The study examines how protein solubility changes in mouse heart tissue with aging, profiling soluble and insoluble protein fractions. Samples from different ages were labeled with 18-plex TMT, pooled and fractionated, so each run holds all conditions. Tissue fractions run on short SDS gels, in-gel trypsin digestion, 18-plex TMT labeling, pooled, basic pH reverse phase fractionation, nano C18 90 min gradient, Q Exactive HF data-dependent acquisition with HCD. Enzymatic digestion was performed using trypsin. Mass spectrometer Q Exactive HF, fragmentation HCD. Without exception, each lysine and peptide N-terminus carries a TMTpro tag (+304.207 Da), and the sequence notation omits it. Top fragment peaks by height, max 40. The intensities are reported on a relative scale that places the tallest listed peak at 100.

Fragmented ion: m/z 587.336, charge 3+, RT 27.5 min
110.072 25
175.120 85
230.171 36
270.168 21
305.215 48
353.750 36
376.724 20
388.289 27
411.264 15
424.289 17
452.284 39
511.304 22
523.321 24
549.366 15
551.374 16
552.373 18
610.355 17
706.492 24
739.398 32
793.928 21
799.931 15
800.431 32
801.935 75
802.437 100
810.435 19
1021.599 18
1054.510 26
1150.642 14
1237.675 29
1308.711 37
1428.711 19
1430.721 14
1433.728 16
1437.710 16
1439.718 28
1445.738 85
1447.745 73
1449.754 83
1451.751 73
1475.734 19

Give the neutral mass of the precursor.
1758.986 Da, obtained as 3 × (m/z − 1.00728).

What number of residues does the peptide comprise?
It has 10 residues.

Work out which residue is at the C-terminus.
Arginine (R).

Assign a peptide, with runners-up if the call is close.
FASEAEDKVR (prob. 99%)

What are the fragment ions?
175.120 is y1+; 305.215 is intact tag; 353.750 is y3++; 411.264 is y4++; 424.289 is a1+; 452.284 is b1+; 511.304 is y6++; 523.321 is b2+; 610.355 is b3+; 706.492 is y3+; 739.398 is b4+; 810.435 is b5+; 1021.599 is y6+; 1054.510 is b7+; 1150.642 is y7+; 1237.675 is y8+; 1308.711 is y9+

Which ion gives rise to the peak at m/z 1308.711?
m/z 1308.711 = y9+; the last 9 residues (ASEAEDKVR), charge 1+.

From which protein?
Leucine--tRNA ligase, cytoplasmic (Lars1, Q8BMJ2), residues 1042 to 1051.

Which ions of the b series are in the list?
b1, b2, b3, b4, b5 and b7.

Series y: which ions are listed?
y1, y3, y4, y6, y7, y8 and y9.